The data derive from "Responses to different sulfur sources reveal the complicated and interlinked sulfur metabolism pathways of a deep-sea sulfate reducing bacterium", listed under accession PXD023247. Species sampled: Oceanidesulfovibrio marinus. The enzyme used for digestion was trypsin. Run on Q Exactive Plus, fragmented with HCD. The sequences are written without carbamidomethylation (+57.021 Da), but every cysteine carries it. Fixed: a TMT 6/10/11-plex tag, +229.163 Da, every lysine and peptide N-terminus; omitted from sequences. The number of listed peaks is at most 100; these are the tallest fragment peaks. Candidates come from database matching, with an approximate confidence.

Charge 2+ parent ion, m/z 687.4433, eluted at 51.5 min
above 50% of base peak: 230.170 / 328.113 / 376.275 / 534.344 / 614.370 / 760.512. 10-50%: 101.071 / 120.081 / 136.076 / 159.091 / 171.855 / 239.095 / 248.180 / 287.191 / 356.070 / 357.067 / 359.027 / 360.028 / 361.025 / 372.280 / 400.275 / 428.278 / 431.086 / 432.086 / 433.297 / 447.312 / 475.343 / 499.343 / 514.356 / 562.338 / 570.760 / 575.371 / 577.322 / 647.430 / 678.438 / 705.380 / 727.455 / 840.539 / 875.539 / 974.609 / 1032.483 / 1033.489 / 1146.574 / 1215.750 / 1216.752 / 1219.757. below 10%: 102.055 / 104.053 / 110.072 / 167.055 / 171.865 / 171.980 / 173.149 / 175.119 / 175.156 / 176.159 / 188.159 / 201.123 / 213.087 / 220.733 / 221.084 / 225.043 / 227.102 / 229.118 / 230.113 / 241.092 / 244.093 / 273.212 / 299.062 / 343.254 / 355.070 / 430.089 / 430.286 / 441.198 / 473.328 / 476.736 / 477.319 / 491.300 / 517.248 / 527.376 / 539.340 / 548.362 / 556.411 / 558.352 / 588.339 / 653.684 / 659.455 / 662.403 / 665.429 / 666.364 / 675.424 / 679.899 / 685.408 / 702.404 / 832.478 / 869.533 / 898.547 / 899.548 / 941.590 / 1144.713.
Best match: GIVDLITGK [confident, 99%]
Modified residues: only the fixed ones; Molecular formula: C57[13C]8H114N12[15N]2O17; Theoretical neutral mass: 1372.8695 Da; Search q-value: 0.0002; Organism: Oceanidesulfovibrio marinus
Peak identities: {"whole tag": 230.170, "b(1)": 287.191, "a(2)": 372.280, "y(1)": 376.275, "b(2)": 400.275, "y(2)": 433.297, "b(3)": 499.343, "y(3)": 534.344, "b(4)": 614.370, "y(4)": 647.430, "prec-H2O²⁺": 678.438, "b(5)": 727.455, "y(5)": 760.512, "b(6)": 840.539, "y(6)": 875.539, "b(7)": 941.590, "y(7)": 974.609}